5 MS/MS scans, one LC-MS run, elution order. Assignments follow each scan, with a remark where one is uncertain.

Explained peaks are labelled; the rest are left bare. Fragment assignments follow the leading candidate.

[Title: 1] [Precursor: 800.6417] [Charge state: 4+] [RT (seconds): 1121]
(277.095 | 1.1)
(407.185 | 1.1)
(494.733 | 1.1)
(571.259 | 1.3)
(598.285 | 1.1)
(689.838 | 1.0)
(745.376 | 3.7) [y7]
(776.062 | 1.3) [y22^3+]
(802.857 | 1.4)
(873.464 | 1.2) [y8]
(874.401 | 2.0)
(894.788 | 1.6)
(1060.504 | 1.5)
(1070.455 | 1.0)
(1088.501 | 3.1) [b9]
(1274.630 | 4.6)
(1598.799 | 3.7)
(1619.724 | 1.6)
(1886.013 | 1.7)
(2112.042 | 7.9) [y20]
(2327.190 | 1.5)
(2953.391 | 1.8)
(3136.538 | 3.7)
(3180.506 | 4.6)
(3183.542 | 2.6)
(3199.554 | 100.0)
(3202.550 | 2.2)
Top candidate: M[+15.9949]ENKPEEITPEKTDSPAAENVKPAAEETK - 60%

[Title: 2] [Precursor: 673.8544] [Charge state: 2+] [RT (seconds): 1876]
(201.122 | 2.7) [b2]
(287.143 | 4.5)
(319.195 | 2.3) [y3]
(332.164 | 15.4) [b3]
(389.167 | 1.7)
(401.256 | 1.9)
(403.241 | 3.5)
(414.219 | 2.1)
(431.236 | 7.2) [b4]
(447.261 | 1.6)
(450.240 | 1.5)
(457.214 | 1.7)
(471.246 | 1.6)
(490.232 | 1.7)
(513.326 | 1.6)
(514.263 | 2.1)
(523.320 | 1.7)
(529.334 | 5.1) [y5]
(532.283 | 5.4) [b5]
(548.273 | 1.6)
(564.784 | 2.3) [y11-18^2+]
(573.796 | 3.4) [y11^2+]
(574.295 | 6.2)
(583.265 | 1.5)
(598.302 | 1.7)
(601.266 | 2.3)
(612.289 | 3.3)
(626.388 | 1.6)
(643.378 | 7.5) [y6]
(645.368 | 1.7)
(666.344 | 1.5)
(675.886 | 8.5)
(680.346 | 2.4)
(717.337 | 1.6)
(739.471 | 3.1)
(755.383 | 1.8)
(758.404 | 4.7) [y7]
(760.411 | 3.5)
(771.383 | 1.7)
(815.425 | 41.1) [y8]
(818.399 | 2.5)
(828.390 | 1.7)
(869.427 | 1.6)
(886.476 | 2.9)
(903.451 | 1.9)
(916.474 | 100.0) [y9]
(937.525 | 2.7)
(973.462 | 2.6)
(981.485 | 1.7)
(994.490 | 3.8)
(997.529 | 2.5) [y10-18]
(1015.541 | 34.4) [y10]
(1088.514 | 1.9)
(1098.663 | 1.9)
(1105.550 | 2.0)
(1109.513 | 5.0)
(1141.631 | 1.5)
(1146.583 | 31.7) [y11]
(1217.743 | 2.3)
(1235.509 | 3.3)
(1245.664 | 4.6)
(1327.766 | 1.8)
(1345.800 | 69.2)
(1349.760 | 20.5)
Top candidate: TVMVTGDNPLTAK - 99%
Protein: Potassium-transporting ATPase ATP-binding subunit (kdpB, A0A1M5U5V9)

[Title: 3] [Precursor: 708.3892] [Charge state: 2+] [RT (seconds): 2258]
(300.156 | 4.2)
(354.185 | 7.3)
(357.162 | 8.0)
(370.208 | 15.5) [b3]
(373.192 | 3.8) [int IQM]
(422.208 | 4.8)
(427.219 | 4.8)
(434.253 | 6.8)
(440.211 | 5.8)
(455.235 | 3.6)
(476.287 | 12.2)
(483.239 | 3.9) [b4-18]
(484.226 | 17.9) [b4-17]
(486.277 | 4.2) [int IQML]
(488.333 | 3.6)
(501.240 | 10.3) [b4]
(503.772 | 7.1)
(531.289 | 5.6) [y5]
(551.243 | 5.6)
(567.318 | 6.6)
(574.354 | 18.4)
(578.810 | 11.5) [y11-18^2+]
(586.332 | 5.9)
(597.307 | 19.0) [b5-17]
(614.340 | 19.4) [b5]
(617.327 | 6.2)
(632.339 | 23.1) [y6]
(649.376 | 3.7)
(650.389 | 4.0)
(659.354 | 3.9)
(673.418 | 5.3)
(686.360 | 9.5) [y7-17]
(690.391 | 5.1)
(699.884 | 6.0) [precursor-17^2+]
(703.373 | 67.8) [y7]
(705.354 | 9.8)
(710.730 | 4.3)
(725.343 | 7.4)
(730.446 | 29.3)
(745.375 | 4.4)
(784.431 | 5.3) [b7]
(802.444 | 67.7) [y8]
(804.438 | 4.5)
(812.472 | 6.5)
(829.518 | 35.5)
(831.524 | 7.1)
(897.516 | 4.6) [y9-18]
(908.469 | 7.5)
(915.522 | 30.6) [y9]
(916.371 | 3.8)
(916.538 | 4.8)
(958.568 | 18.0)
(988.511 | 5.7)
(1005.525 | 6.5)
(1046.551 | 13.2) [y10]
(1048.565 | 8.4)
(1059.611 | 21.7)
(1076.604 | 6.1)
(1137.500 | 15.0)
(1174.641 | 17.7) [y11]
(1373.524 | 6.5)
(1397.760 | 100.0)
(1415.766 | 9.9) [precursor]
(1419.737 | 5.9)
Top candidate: QIQMLVATDVAAR - 99%

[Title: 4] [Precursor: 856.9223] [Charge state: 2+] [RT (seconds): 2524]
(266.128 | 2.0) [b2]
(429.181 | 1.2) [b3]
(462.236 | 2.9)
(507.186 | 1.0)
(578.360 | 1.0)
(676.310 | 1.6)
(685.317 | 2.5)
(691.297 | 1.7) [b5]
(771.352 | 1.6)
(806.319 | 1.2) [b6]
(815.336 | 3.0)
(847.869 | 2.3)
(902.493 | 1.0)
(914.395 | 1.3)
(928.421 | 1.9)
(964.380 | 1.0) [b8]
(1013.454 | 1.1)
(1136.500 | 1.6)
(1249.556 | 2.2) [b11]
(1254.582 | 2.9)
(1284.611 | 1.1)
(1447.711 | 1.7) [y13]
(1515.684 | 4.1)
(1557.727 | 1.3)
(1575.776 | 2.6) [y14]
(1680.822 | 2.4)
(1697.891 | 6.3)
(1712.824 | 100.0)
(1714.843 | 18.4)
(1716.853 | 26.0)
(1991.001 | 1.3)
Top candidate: HQYDFDSATAIGFLK - 90%
Protein: Xylose isomerase (xylA, A0A1J7CRB4)

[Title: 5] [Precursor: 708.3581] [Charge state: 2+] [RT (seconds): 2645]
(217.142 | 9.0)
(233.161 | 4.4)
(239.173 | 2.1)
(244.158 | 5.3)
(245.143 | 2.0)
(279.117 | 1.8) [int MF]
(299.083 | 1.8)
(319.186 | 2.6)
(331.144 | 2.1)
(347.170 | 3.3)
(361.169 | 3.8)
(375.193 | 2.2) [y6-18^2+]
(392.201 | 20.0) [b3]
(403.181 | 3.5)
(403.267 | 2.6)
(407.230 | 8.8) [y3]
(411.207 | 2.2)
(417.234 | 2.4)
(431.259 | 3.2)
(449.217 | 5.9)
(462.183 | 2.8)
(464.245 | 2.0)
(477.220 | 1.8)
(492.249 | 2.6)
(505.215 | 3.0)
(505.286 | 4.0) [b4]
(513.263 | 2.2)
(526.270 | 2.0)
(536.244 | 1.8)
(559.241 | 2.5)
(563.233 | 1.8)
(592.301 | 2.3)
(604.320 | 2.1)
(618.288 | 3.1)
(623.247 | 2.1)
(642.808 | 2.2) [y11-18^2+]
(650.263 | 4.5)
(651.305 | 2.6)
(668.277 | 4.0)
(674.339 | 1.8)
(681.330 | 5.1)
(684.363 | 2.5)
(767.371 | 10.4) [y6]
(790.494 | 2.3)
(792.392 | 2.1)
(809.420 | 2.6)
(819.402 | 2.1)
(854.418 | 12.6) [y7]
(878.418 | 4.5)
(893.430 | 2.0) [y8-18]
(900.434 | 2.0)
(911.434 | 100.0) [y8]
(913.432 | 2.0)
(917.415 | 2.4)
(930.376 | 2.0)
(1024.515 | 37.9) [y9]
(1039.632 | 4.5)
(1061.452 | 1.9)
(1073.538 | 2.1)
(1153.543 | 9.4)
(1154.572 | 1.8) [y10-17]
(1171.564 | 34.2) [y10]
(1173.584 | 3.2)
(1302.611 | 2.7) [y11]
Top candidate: LMFLGSSC[+57.0215]IYPK - 99%
Protein: GDP-L-fucose synthase (fcl, A0A1M5L2V3)

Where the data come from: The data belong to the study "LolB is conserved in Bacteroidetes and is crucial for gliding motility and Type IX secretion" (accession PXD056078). organism=Flavobacterium johnsoniae. Digestion protease: trypsin. What were the spectra measured on? timsTOF Pro.